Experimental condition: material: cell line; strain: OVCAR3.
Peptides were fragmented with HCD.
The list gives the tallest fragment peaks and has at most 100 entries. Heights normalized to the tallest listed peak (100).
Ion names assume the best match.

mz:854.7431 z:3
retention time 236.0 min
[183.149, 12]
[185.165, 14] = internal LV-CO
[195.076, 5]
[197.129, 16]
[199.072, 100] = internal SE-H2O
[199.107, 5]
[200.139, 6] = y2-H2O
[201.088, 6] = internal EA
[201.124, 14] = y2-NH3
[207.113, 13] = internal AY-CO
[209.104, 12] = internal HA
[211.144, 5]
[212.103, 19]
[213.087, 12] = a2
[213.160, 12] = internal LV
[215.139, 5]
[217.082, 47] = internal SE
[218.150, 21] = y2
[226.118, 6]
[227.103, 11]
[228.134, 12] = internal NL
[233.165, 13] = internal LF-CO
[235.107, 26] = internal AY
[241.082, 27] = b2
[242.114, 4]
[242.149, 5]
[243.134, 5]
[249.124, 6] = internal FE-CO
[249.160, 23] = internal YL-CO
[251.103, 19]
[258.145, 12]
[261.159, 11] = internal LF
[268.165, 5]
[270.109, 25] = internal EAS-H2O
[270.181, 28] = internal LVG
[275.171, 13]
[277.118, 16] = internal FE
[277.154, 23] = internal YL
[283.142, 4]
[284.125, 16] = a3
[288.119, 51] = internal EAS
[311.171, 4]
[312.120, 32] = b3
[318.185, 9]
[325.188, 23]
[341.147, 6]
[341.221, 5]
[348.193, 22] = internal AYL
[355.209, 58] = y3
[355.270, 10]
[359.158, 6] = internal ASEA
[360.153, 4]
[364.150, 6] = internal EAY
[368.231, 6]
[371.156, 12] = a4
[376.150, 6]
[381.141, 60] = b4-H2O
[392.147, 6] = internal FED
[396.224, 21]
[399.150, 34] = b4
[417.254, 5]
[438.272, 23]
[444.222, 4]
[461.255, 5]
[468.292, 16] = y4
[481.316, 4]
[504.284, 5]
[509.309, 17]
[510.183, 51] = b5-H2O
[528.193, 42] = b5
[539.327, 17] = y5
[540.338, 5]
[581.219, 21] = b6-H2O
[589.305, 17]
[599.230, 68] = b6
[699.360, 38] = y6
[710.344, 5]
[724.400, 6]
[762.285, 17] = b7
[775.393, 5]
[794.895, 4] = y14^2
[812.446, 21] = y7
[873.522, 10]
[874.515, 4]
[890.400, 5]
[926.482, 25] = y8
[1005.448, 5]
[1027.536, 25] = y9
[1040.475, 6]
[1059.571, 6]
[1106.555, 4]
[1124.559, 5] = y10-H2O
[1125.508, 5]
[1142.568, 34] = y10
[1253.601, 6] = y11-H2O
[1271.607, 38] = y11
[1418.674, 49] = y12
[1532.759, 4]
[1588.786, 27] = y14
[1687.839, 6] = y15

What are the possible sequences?
[Gln->pyro-Glu]-QEASEAYLVGLFEDTNLC[Carbamidomethyl]AIHAK
Assignment confidence: 0.99
Not ruled out: none in contention

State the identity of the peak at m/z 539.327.
m/z: 539.327 | Ion: y5 | Description: the last 5 residues (AIHAK), charge 1+